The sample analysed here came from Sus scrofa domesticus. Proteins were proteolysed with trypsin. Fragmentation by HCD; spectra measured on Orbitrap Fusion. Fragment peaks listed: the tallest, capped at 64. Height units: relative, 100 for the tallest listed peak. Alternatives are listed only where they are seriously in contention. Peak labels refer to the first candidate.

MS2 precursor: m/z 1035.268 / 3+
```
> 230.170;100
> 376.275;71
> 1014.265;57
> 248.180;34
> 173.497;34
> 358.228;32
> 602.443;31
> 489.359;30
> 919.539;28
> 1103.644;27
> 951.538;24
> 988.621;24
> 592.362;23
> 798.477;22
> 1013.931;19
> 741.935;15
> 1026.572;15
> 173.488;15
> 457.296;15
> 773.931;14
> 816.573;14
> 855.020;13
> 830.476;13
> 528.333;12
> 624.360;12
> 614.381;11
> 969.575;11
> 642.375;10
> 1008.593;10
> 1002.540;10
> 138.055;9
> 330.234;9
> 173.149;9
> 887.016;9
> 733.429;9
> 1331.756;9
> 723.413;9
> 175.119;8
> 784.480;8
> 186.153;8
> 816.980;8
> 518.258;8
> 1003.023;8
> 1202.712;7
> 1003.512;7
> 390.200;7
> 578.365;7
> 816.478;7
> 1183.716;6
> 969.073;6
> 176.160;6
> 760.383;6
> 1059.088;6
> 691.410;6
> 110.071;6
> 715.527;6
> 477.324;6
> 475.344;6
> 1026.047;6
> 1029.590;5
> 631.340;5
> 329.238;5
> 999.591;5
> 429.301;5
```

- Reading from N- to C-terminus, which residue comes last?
  K, lysine.

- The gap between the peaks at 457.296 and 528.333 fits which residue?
  Observed 71.037, residue mass 71.037, matched to alanine (A).

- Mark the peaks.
  y1 +K[TMT6plex]: 376.28
y2 +I: 489.36
y3 +I: 602.44
y4 +I: 715.53
y5 +T: 816.57
y7 +GD: 988.62
y8 +N[Deamidated]: 1103.64
y9 +V: 1202.71
y10 +E: 1331.76
b1 +[TMT6plex]-Q: 358.23
b2 +V: 457.30
b3 +A: 528.33
b4 +N: 642.38
b7^2 +M[Oxidation]TK[TMT6plex]: 624.36
b9^2 +PT: 723.41
b10^2 +T: 773.93
b11^2 +I: 830.48
b12^2 +I: 887.02
b13^2 +E: 951.54
b7-64: 1183.72
a1: 330.23
a2: 429.30
a4: 614.38
precursor-64^3: 1013.93
precursor-17^3: 1029.59
tag ion: 230.17
precursor-64^3 M+1: 1014.27

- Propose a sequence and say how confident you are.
  [TMT6plex]-QVANM[Oxidation]TK[TMT6plex]PTTIIEVN[Deamidated]GDTIIIK[TMT6plex], 0.98